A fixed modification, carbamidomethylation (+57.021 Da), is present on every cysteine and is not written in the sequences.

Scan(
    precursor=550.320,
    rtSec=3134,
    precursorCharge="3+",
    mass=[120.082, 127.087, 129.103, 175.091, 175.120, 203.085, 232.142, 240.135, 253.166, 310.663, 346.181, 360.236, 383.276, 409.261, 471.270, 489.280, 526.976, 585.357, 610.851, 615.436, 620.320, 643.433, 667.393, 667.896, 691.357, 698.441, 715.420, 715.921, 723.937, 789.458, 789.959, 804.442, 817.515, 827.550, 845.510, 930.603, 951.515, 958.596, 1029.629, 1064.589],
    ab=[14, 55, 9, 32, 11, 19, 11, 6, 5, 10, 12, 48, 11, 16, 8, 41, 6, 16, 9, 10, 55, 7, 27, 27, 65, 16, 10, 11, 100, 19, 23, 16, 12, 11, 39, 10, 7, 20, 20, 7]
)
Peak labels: 175.120 (y(1)) | 232.142 (y(2)) | 360.236 (y(3)) | 489.280 (y(4)) | 620.320 (y(5)) | 310.663 (y(5)++) | 691.357 (y(6)) | 346.181 (y(6)++) | 804.442 (y(7)) | 951.515 (y(8)) | 1064.589 (y(9)) | 610.851 (y(10)++) | 667.393 (y(11)++) | 723.937 (y(12)++) | 789.458 (y(13)++) | 203.085 (b(2)) | 585.357 (b(5)) | 698.441 (b(6)) | 845.510 (b(7)) | 958.596 (b(8)) | 1029.629 (b(9)) | 471.270 (y(4)-H2O) | 715.420 (y(12)-NH3++) | 175.091 (a(2)) | 817.515 (a(7)) | 930.603 (a(8)) | 383.276 (int LLR) | 120.082 (immonium F) | 667.896 (y(11)++ iso1) | 715.921 (y(12)-NH3++ iso1) | 789.959 (y(13)++ iso1)
Sequence: AMLLRLFLAMEKGR (confidence 99%)
Explained intensity: 85% | Backbone bonds with an ion: 13 of 13 | Protein: Sphingosine kinase 1 (SPHK1, Q9NYA1) | Organism: Homo sapiens | Observed mass: 1647.938 Da | Order not shown by the fragments: none

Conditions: The sample is from Homo sapiens. Protease used: trypsin. Fragmentation mode: HCD.